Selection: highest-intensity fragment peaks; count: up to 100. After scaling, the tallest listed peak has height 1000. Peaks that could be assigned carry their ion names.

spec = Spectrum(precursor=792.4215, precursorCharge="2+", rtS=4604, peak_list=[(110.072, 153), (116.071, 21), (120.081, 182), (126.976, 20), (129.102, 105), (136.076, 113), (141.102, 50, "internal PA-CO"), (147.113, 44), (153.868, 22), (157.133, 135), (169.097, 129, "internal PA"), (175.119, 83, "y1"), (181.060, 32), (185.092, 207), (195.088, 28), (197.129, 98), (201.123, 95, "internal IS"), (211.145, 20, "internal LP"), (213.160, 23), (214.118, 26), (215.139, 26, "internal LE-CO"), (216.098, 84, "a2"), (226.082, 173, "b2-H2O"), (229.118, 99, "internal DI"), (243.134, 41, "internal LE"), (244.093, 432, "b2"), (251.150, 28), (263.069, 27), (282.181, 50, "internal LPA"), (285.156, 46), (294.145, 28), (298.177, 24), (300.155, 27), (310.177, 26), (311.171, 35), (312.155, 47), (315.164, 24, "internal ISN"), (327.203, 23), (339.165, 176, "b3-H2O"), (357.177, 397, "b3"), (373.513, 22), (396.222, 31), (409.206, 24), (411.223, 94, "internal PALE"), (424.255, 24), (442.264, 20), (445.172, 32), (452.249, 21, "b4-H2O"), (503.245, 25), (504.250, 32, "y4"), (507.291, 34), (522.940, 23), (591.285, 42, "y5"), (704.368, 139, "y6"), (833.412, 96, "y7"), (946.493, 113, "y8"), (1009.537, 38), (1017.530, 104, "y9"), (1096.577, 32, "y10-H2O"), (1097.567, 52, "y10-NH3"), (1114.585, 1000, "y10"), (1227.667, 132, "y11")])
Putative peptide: QDILPALEISNQSR
How sure: secure, 99%
Formula: C67H114N20O24
Calculated mass: 1582.8315 Da
Share of listed intensity explained: 68%
Backbone bonds with an ion: 10 of 13
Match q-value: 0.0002
Precursor neutral mass: 1582.828 Da
Order not shown by the fragments: Q1-D2, N11-S13

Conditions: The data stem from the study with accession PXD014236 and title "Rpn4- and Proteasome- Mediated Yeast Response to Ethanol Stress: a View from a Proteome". The sample was taken from Saccharomyces cerevisiae. Sample details: medium: YPD. Protease used: trypsin. Measured on Q Exactive HF.